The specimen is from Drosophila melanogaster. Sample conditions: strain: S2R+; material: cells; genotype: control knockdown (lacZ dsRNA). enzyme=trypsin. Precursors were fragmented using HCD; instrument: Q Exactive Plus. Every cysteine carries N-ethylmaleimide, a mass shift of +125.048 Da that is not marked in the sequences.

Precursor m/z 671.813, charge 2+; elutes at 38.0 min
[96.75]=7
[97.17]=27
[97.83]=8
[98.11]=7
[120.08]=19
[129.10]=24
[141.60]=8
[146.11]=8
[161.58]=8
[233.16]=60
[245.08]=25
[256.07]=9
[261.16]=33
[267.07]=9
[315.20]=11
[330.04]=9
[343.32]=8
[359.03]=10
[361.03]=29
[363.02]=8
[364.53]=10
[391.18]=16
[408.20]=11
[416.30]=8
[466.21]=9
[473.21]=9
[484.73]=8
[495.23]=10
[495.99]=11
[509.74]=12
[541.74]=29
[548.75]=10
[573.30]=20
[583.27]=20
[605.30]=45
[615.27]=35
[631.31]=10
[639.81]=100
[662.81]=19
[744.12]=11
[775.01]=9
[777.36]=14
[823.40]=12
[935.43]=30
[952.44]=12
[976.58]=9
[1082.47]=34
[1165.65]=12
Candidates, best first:
1) LFM(ox)SAKEEKED: almost certain
PTMs: oxidation on M3; Molecular formula: C57H91N13O22S; Cleavages seen: 8 of 10; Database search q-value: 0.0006; Observed mass: 1341.611 Da
Assignments: imm(F) = 120.08; a2 = 233.16; y2-H2O = 245.08; b2 = 261.16; y3 = 391.18; b3 = 408.20; b4 = 495.23; y9-CH4SO²⁺ = 509.74; y9²⁺ = 541.74; y10-CH4SO²⁺ = 583.27; b10²⁺ = 605.30; y10²⁺ = 615.27; parent-CH4SO²⁺ = 639.81; parent-H2O²⁺ = 662.81; y6 = 777.36; b7 = 823.40; y8 = 935.43; b8 = 952.44; y9 = 1082.47